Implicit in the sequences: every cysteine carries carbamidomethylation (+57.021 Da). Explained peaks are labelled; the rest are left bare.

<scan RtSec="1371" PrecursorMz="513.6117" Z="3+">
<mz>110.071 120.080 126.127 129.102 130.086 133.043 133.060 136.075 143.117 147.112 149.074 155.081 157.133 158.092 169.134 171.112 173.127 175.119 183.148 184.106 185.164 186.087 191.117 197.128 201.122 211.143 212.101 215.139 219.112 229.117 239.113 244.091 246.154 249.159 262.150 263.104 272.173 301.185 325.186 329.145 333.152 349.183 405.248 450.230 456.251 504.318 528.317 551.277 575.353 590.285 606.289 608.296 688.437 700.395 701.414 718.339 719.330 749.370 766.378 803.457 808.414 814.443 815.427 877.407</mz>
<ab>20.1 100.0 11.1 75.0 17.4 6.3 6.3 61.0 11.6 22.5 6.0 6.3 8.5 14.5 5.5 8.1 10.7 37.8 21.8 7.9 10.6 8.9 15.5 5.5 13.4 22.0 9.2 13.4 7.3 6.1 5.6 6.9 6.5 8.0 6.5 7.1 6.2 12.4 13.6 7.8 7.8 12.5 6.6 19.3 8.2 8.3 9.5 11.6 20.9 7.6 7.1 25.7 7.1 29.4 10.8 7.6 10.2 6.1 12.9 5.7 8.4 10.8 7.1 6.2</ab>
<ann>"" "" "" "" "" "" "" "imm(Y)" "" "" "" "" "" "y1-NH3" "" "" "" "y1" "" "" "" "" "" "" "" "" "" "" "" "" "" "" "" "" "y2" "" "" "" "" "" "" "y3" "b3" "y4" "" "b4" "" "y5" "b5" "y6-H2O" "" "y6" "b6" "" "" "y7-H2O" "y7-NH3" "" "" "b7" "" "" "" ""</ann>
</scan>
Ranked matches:
#1 KYIVALDQGTTSSR, probability 0.99
Mods: none; Elemental formula: C66H111N19O23; Calculated mass: 1537.8100 Da; Precursor mass error: +2.1 ppm; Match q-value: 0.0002; Observed mass: 1537.813 Da; Residues the ladder does not order: K1-I3

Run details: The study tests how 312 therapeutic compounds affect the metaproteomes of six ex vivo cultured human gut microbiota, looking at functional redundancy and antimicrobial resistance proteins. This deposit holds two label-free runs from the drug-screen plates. The proteins underwent trypsin digestion. Fragmentation was carried out by HCD, with Orbitrap Exploris 480 as the instrument.